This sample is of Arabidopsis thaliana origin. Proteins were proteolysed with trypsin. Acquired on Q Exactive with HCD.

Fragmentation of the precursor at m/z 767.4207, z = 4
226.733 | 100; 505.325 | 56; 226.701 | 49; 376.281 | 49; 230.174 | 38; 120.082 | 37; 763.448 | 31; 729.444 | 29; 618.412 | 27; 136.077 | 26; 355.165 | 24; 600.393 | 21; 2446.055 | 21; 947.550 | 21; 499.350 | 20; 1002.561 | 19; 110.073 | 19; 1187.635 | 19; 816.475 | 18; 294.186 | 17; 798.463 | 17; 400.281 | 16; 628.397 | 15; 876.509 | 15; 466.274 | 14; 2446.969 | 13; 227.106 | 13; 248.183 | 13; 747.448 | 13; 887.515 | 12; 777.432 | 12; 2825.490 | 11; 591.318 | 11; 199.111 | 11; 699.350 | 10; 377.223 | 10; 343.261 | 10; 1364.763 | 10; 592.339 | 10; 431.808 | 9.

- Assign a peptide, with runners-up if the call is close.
  1. (+229.16)-AVVTESADGQPEQPPVTAIAEELEK(+229.16) - secure, 99%

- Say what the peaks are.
  199.111 int(PE-CO) | 227.106 int(PE) | 230.174 whole tag | 294.186 int(PPV) | 355.165 int(QPE) | 376.281 y1 | 400.281 b2 | 466.274 int(PPVTA) | 499.350 b3 | 505.325 y2 | 600.393 b4 | 618.412 y3 | 729.444 b5 | 747.448 y4 | 763.448 y12++ | 798.463 b6-H2O | 816.475 b6 | 876.509 y5 | 887.515 b7 | 947.550 y6 | 1187.635 b10

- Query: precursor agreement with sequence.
  The theoretical value, m/z 767.4116, yields a relative error of +11.8 ppm.

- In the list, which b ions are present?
  b2, b3, b4, b5, b6, b7 and b10.